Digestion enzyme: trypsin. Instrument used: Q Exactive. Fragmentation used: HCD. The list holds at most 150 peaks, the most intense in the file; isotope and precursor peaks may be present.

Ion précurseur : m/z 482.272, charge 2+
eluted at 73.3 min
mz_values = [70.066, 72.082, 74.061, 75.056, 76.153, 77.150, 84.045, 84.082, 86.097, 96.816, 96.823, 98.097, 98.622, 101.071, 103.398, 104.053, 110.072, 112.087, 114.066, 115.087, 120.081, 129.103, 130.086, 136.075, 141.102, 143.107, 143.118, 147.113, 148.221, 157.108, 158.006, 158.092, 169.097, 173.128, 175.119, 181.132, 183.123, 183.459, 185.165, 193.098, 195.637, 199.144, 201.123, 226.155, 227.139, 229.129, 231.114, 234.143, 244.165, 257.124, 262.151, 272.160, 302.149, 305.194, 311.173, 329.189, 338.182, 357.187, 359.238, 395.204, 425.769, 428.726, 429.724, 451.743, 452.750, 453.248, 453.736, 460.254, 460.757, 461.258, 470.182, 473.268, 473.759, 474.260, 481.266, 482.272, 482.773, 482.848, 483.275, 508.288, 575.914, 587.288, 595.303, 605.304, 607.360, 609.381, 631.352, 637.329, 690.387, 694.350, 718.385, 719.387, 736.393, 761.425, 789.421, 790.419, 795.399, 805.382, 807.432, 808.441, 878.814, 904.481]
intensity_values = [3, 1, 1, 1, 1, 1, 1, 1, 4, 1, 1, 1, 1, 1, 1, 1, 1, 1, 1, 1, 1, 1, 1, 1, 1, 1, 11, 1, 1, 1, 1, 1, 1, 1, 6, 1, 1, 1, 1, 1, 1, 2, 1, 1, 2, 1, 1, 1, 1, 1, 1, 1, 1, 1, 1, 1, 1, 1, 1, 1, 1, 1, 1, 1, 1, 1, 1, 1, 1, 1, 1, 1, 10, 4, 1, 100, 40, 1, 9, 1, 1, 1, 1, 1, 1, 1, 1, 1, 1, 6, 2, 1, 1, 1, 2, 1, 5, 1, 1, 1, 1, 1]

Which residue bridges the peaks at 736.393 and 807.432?
gap=71.039; residue=alanine (A); residue mass=71.037

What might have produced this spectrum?
1. RAEFTLAR (very high, 99%)

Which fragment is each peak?
74.061 imm(T), 84.045 imm(E-H2O), 86.097 imm(L/I), 112.087 imm(R-NH3), 120.081 imm(F), 157.108 y(1)-H2O, 158.092 y(1)-NH3, 175.119 y(1), 229.129 y(2)-NH3, 329.189 a(3), 357.187 b(3), 359.238 y(3), 473.268 parent-H2O++, 473.759 parent-NH3++, 474.260 parent-NH3++ 13C, 482.272 parent++, 482.773 parent++ 13C, 483.275 parent++ 13C2, 587.288 b(5)-H2O, 605.304 b(5), 607.360 y(5), 690.387 a(6), 718.385 b(6), 719.387 b(6) 13C, 736.393 y(6), 761.425 a(7), 789.421 b(7), 790.419 b(7) 13C, 807.432 y(7), 808.441 y(7) 13C